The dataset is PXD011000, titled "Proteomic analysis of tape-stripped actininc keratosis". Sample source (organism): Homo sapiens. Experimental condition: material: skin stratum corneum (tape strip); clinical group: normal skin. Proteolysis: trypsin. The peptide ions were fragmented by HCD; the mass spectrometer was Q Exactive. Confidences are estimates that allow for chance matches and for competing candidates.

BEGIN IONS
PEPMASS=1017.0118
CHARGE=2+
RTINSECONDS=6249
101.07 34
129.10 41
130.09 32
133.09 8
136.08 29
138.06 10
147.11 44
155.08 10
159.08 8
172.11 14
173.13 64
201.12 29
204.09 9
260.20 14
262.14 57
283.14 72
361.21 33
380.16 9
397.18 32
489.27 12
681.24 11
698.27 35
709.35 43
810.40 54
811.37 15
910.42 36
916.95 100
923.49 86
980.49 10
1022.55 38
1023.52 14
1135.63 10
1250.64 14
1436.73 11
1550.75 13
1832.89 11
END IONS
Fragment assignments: 101.07: imm(Q); 129.10: y(1)-H2O; 130.09: y(1)-NH3; 136.08: imm(Y); 147.11: y(1); 155.08: internal PG; 159.08: internal TG; 173.13: a(2); 201.12: b(2); 262.14: y(2); 283.14: internal PGQ; 361.21: y(3); 397.18: internal PGQN; 489.27: y(4); 698.27: internal PGQNE(+57.02)D; 709.35: y(6); 810.40: y(7); 916.95: y(16)²⁺; 923.49: y(8); 1022.55: y(9); 1135.63: y(10); 1250.64: y(11); 1436.73: y(12); 1550.75: y(13); 1832.89: y(16)
Candidate sequences:
1. SLPGQNE(+57.02)DLVLTGYQVDK: 65%
2. SLPGQNED(+57.02)LVLTGYQVDK: 25%
Same sequence; the site is what is uncertain.
Source protein: Cystatin-A (CSTA, P01040) | Position in protein: 72-89 | Species: Homo sapiens